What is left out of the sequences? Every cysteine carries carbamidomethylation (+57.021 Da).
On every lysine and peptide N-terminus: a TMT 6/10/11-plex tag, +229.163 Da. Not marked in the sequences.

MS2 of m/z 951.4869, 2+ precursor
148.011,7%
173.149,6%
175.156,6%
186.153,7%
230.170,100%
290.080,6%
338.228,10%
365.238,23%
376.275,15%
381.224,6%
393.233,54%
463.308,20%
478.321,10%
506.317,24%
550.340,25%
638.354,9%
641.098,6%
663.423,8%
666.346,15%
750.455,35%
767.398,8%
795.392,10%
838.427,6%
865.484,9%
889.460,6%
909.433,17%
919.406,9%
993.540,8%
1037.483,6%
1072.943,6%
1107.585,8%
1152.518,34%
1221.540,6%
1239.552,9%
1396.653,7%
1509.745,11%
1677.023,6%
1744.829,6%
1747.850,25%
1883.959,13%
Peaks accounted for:
- y1, 376.275
- y2, 463.308
- y3, 550.340
- y4, 663.423
- y5, 750.455
- y6, 865.484
- y7, 993.540
- y8, 1107.585
- y10, 1396.653
- y11, 1509.745
- b1, 393.233
- b2, 506.317
- b3, 666.346
- b4, 795.392
- b5, 909.433
- b6, 1037.483
- b7, 1152.518
- b8, 1239.552
- b8-H2O, 1221.540
- a1, 365.238
- a2, 478.321
- a3, 638.354
- a4, 767.398
- internal CE, 290.080
- intact tag, 230.170
Proposed peptide: YICENQDSISSK
Match confidence: 99%
Could also be: nothing close
PTMs: only the fixed ones; Calculated monoisotopic mass: 1900.9606 Da; Precursor mass error: -0.7 ppm; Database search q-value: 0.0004; Protein: Albumin (ALB, P02768); Neutral mass: 1900.959 Da

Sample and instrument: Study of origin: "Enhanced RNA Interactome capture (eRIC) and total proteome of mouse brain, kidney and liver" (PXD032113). Source organism: Mus musculus. The sample: strain: C57BL/6J; genotype: wild type. Proteins were proteolysed with trypsin. The instrument in this experiment was Orbitrap Fusion Lumos.